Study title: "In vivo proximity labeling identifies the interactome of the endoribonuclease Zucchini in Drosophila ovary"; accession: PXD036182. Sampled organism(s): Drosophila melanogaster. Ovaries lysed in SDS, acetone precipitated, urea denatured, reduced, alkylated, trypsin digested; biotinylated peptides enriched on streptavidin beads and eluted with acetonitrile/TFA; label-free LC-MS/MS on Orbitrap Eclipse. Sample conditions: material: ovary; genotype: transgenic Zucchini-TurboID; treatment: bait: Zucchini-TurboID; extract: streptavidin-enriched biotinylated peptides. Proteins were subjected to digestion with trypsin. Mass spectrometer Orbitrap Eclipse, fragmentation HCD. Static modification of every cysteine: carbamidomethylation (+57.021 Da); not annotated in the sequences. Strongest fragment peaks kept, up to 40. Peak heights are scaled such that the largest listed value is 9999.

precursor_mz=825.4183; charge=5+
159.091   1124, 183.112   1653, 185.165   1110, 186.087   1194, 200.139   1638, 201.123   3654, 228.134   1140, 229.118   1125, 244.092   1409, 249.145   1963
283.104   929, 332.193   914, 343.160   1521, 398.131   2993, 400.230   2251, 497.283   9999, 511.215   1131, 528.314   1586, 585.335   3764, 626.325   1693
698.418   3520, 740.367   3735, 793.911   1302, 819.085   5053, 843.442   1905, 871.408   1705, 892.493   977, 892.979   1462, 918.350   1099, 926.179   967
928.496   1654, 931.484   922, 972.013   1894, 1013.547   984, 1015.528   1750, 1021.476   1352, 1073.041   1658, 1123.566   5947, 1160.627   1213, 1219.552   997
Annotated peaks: 244.092 (int(EGG)), 249.145 (y5++), 283.104 (b3-H2O), 343.160 (int(NDL)), 398.131 (b4-H2O), 400.230 (y4), 497.283 (y5), 511.215 (b5-H2O), 626.325 (y6), 740.367 (y7), 871.408 (y8), 918.350 (b8-NH3), 1219.552 (y11)
Interpretation: EGNDLYNEMIEGGVISLKDKTSKVALVYGQMNEPPGAR [60%]
Neutral mass: 4122.055 Da